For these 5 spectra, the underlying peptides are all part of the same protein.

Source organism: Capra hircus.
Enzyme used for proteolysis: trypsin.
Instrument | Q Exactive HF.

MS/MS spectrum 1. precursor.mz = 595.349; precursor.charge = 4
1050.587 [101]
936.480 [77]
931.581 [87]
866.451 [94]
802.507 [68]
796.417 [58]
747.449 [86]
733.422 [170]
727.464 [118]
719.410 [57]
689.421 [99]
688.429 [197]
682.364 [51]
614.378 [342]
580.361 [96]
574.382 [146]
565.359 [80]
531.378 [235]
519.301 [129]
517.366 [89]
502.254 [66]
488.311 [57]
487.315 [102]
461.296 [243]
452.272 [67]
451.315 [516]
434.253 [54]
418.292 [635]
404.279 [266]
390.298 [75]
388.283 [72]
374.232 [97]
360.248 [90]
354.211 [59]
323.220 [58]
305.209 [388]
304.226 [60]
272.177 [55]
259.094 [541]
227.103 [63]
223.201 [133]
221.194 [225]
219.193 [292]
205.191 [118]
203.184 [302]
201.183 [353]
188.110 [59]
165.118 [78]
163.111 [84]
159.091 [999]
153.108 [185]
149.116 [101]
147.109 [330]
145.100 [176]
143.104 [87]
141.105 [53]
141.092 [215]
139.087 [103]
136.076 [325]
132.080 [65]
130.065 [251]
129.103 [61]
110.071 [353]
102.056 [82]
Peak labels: 451.315 [y1], 614.378 [y2], 727.464 [y3], 418.292 [b1], 531.378 [b2], 747.449 [b4], 733.422 [b8++], 390.298 [a1], 136.076 [immonium Y], 159.091 [immonium W], 305.209 [whole tag]
Best hit: (itraq8)-LLTDDGNK(itraq8)WLYK(itraq8)
Confidence in the match: 99%
Alternative assignments: none close

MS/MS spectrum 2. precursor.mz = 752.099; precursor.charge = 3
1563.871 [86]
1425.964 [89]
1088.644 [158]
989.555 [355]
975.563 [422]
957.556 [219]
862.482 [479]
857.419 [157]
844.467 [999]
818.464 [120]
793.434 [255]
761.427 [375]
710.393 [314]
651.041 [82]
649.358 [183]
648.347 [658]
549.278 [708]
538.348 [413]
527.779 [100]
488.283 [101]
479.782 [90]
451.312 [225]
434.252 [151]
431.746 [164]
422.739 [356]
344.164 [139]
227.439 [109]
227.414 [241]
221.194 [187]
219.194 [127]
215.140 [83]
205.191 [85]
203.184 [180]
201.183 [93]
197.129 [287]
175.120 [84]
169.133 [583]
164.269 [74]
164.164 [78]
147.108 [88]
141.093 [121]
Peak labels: 451.312 [y1], 538.348 [y2], 710.393 [y4], 857.419 [y5], 434.252 [b1], 549.278 [b2], 648.347 [b3], 761.427 [b4], 862.482 [b5], 975.563 [b6], 1088.644 [b7], 793.434 [y5-CH4SO], 989.555 [y7-CH4SO], 844.467 [b5-H2O], 957.556 [b6-H2O], 169.133 [int PV-CO], 197.129 [int PV], 344.164 [int PVM(ox)]
Best hit: (itraq8)-EDVLTLLLPVM(ox)GDSK(itraq8)
Confidence in the match: 99%
Alternative assignments: none close

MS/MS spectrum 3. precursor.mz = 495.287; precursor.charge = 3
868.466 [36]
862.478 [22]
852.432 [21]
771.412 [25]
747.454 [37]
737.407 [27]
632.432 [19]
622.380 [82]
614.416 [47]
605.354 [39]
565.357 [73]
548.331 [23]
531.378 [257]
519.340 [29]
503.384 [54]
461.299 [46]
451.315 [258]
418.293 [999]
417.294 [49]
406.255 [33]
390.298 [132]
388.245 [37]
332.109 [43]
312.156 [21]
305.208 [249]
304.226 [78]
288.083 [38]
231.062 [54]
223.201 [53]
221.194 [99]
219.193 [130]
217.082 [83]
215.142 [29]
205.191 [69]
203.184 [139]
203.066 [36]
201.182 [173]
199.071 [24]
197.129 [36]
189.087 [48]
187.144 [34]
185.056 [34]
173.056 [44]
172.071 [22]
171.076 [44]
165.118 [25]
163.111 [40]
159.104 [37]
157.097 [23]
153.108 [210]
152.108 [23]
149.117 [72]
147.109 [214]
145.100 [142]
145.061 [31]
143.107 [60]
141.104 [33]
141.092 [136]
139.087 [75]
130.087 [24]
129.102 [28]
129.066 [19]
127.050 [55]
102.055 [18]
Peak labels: 451.315 [y1], 565.357 [y2], 622.380 [y3], 737.407 [y4], 852.432 [y5], 418.293 [b1], 531.378 [b2], 632.432 [b3], 747.454 [b4], 862.478 [b5], 548.331 [y2-NH3], 605.354 [y3-NH3], 614.416 [b3-H2O], 390.298 [a1], 503.384 [a2], 145.061 [int DG-CO], 172.071 [int GN], 173.056 [int DG], 189.087 [int TD-CO], 199.071 [int TD-H2O], 203.066 [int DD-CO], 217.082 [int TD], 231.062 [int DD], 288.083 [int DDG], 332.109 [int TDD], 305.208 [whole tag]
Best hit: (itraq8)-LLTDDGNK(itraq8)
Confidence in the match: 99%
Alternative assignments: none close

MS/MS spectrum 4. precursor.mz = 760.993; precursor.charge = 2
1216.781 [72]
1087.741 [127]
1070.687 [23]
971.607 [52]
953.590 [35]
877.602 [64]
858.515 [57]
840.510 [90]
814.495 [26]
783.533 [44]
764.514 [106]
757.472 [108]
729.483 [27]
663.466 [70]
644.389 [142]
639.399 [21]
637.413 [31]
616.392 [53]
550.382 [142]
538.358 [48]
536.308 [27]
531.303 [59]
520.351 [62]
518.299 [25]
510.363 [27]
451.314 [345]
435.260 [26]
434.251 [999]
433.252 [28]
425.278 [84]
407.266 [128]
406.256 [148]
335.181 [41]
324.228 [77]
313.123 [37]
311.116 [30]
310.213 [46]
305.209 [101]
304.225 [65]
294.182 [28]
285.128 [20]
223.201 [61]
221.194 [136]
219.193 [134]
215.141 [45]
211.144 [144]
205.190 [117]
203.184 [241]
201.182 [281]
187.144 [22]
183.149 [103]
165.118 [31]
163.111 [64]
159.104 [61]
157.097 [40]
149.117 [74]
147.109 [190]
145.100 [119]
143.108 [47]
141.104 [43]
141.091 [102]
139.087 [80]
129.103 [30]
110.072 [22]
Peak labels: 451.314 [y1], 550.382 [y2], 663.466 [y3], 764.514 [y4], 877.602 [y5], 1087.741 [y7], 434.251 [b1], 531.303 [b2], 644.389 [b3], 757.472 [b4], 858.515 [b5], 971.607 [b6], 1070.687 [b7], 840.510 [b5-H2O], 953.590 [b6-H2O], 406.256 [a1], 616.392 [a3], 183.149 [int PL-CO], 211.144 [int PL], 324.228 [int PLL], 538.358 [int PLLTL], 305.209 [whole tag]
Best hit: (itraq8)-EPLLTLVK(itraq8)
Confidence in the match: 99%
Alternative assignments: none close

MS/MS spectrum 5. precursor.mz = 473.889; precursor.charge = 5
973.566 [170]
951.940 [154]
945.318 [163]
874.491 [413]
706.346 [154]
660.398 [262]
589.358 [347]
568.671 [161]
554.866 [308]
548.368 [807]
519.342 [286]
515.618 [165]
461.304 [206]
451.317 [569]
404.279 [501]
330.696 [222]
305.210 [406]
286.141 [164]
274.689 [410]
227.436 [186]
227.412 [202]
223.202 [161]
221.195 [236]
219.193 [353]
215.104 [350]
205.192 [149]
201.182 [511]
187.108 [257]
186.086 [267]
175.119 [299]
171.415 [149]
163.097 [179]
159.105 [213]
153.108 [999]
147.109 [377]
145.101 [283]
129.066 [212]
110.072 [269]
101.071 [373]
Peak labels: 451.317 [y1], 548.368 [y2], 274.689 [y2++], 519.342 [y4++], 554.866 [y5++], 404.279 [b1], 461.304 [b2], 589.358 [b3], 660.398 [b4], 874.491 [b6], 973.566 [b7], 286.141 [int AVD], 101.071 [immonium Q], 305.210 [whole tag]
Best hit: (itraq8)-VGQAVDVVGQAGK(itraq8)PK(itraq8)
Confidence in the match: 99%
Alternative assignments: none close

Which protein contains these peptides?
26S proteasome non-ATPase regulatory subunit 2 (PSMD2, A0A8C2PKU2).

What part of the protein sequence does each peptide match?
EPLLTLVK (299-306), LLTDDGNK (507-514), LLTDDGNKWLYK (507-518), EDVLTLLLPVMGDSK (612-626), VGQAVDVVGQAGKPK (963-977).

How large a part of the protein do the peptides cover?
5%, that is 50 of 1025 residues.